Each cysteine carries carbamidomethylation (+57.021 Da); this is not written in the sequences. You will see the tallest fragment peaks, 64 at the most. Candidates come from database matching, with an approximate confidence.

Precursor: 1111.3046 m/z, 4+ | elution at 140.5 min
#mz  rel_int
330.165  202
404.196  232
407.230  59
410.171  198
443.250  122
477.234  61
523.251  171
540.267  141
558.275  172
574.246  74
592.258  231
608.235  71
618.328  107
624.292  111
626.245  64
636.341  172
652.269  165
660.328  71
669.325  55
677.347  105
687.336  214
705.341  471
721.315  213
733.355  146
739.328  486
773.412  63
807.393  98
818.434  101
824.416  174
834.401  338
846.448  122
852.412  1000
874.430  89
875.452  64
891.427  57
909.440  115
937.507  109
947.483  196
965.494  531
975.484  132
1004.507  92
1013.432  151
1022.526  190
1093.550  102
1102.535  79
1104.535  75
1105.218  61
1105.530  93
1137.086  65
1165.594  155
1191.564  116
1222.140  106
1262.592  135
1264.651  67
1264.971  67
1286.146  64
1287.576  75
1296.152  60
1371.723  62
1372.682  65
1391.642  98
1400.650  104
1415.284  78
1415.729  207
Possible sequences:
  TYSNWPTYPQLYVSGELIGGLDIIKELEASEELDTICPK [0.90]
Chemical formula: C201H309N45O66S; Calculated monoisotopic mass: 4441.1927 Da; Explained intensity: 20%; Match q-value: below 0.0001; Stretches of unproven order: T1-W5, P6-Y8, P9-S14, G15-L17, G20-L27, T35-I36, C37-K39
Peak annotations:
404.196: y3
618.328: y5
652.269: b5
733.355: y6
846.448: y7
975.484: y8
1013.432: b8
1104.535: y9
1105.530: y9 isotope
1137.086: y20++
1165.594: y21++
1191.564: y10
1222.140: y22++
1262.592: y11
1371.723: y25++
1391.642: y12

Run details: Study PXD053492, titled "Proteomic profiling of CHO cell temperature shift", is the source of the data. Organism of origin: Cricetulus griseus. Experimental condition: strain: CHO-K1 (monoclonal antibody producing); material: cells; medium: SFM-II; treatment: 37 °C (no shift). The protein sample was treated with trypsin for digestion. MS instrument: Orbitrap Eclipse | fragmentation: HCD.